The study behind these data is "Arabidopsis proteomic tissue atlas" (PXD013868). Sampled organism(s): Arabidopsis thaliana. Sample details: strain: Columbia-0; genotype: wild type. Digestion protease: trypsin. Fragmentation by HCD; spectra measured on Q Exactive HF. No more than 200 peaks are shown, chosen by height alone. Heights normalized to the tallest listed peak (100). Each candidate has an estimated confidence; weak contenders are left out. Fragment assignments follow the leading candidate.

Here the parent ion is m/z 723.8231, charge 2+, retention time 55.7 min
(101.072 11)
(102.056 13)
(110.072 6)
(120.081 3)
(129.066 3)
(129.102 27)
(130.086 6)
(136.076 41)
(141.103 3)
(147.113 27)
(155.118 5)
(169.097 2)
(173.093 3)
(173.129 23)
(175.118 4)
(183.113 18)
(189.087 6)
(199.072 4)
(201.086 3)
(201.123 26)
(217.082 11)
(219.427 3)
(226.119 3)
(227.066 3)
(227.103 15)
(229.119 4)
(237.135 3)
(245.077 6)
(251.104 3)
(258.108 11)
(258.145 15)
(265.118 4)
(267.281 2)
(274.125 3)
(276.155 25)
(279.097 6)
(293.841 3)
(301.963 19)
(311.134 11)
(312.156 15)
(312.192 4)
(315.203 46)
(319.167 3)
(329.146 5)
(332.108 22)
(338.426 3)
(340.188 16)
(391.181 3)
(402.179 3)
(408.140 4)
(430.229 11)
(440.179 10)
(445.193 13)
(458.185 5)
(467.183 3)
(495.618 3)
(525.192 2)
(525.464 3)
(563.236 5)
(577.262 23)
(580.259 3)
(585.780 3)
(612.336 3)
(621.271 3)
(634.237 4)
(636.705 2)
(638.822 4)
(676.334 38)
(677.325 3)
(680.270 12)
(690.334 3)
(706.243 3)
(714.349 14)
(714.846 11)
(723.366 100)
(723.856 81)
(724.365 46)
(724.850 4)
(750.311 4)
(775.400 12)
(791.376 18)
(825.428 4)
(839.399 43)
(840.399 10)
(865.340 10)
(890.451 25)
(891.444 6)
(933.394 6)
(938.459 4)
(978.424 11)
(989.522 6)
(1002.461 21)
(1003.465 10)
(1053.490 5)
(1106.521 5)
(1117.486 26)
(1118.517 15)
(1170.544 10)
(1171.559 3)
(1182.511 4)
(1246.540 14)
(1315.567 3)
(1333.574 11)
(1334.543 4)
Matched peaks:
* 147.113 = y1
* 315.203 = y3
* 430.229 = y4
* 577.262 = y5
* 676.334 = y6
* 839.399 = y7
* 1002.461 = y8
* 1117.486 = y9
* 1246.540 = y10
* 1333.574 = y11
* 201.123 = b2
* 445.193 = b4
* 129.102 = y1-H2O
* 130.086 = y1-NH3
* 612.336 = y6-CH4SO
* 775.400 = y7-CH4SO
* 938.459 = y8-CH4SO
* 1053.490 = y9-CH4SO
* 183.113 = b2-H2O
* 312.156 = b3-H2O
* 173.129 = a2
* 141.103 = PA-CO internal
* 169.097 = PA internal
* 189.087 = SE-CO internal
* 199.072 = SE-H2O internal
* 217.082 = SE internal
* 227.066 = ED-H2O internal
* 245.077 = ED internal
* 251.104 = DY-CO internal
* 279.097 = DY internal
* 332.108 = SED internal
* 408.140 = EDY internal
* 102.056 = imm(E)
* 136.076 = imm(Y)
* 840.399 = y7 isotope
* 1003.465 = y8 isotope
Putative IDs: {"LSEDYYVM(ox)DPAK": "90%"}
PTMs: oxidation on M8
Calculated monoisotopic mass: 1445.6384 Da
Precursor mass error: -4.7 ppm
Bonds covered: 10 of 11